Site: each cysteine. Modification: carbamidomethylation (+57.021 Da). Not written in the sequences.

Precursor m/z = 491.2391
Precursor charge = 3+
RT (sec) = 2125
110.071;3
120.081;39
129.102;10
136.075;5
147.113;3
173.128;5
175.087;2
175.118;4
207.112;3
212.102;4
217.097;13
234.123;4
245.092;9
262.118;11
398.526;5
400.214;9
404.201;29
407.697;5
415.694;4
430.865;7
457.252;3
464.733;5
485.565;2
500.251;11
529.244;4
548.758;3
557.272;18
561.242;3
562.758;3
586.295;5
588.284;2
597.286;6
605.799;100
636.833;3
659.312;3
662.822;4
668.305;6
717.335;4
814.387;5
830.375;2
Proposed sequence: FNPNAEGGERPQR [0.99]
PTMs: none; Chemical formula: C61H94N22O21; Bonds covered: 7 of 12; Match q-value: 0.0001; Neutral mass: 1470.695 Da; Order taken from the database: G7-Q12
Fragment ions: 120.081 -> imm F, 175.118 -> y_1, 212.102 -> NP internal, 234.123 -> a_2, 245.092 -> b_2-NH3, 262.118 -> b_2, 400.214 -> y_7++, 404.201 -> y_11+++, 464.733 -> y_8++, 485.565 -> precursor-NH3+++, 500.251 -> y_9++, 548.758 -> y_10-NH3++, 557.272 -> y_10++, 597.286 -> y_11-NH3++, 605.799 -> y_11++, 662.822 -> y_12++

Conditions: Enzymatic digestion was performed using trypsin. Peptides were fragmented with HCD and the spectra were recorded on Orbitrap Exploris 480.